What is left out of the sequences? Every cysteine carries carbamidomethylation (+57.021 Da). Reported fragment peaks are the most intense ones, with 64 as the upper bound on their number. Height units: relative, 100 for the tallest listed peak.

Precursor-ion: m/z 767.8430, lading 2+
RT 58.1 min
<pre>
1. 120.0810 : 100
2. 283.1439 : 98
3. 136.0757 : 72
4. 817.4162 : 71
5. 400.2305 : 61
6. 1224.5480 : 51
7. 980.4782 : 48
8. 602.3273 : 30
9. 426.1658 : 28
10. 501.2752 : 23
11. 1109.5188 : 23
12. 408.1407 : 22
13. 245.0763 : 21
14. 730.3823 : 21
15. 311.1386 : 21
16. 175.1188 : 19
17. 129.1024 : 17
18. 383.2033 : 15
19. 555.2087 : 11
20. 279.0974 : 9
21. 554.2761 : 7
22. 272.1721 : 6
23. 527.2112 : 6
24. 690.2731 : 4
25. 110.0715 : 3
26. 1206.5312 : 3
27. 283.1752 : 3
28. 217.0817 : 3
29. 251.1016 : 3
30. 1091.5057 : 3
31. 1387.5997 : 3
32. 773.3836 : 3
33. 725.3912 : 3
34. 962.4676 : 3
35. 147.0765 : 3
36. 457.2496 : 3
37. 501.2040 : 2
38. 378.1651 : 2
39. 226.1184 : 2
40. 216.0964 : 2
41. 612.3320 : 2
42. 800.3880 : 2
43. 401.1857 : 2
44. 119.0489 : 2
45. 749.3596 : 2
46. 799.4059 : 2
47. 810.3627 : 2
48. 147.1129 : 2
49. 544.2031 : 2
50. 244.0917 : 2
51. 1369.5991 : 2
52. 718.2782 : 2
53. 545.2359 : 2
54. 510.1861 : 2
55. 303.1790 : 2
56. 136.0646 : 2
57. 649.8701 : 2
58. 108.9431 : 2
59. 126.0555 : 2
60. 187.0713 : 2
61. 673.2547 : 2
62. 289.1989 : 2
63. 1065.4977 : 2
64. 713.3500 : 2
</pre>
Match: FYDEYSQTTPQR (high, 99%)
Formula: C68H95N17O24 | Calculated monoisotopic mass: 1533.6736 Da | Explained intensity: 90% | Bond coverage: 11 of 11 | From protein: Dolichyl-diphosphooligosaccharide--protein glycosyltransferase subunit DAD1 (NEMVEDRAFT_v1g191508, A7SMZ2) | Residues: 14-25 | Protein's organism: Nematostella vectensis | Observed mass: 1533.671 Da
Interpreted peaks:
<pre>
1. 120.0810 : 100 immonium F
2. 283.1439 : 98 a2
3. 136.0757 : 72 immonium Y
4. 817.4162 : 71 y7
5. 400.2305 : 61 y3
6. 1224.5480 : 51 y10
7. 980.4782 : 48 y8
8. 602.3273 : 30 y5
9. 426.1658 : 28 b3
10. 501.2752 : 23 y4
11. 1109.5188 : 23 y9
12. 408.1407 : 22 int(YDE)
13. 245.0763 : 21 int(DE)
14. 730.3823 : 21 y6
15. 311.1386 : 21 b2
16. 175.1188 : 19 y1
17. 129.1024 : 17 none
18. 383.2033 : 15 y3-NH3
19. 555.2087 : 11 b4
20. 279.0974 : 9 int(YD)
21. 554.2761 : 7 none
22. 272.1721 : 6 none
23. 527.2112 : 6 a4
24. 690.2731 : 4 a5
25. 110.0715 : 3 none
26. 1206.5312 : 3 y10-H2O
27. 283.1752 : 3 none
28. 217.0817 : 3 int(DE-CO)
29. 251.1016 : 3 int(YS)
30. 1091.5057 : 3 y9-H2O
31. 1387.5997 : 3 y11
32. 773.3836 : 3 none
33. 725.3912 : 3 none
34. 962.4676 : 3 y8-H2O
35. 147.0765 : 3 none
36. 457.2496 : 3 none
37. 501.2040 : 2 none
38. 378.1651 : 2 none
39. 226.1184 : 2 int(PQ)
40. 216.0964 : 2 int(SQ)
41. 612.3320 : 2 none
42. 800.3880 : 2 y7-NH3
43. 401.1857 : 2 none
44. 119.0489 : 2 none
45. 749.3596 : 2 none
46. 799.4059 : 2 y7-H2O
47. 810.3627 : 2 none
48. 147.1129 : 2 none
49. 544.2031 : 2 none
50. 244.0917 : 2 none
51. 1369.5991 : 2 y11-H2O
52. 718.2782 : 2 b5
53. 545.2359 : 2 none
54. 510.1861 : 2 none
55. 303.1790 : 2 y2
56. 136.0646 : 2 none
57. 649.8701 : 2 none
58. 108.9431 : 2 none
59. 126.0555 : 2 none
60. 187.0713 : 2 none
61. 673.2547 : 2 none
62. 289.1989 : 2 none
63. 1065.4977 : 2 none
64. 713.3500 : 2 y6-NH3
</pre>

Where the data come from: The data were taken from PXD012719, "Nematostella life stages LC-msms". Sample organism: Nematostella vectensis. The proteins underwent trypsin digestion. Recorded with HCD fragmentation (instrument: Q Exactive).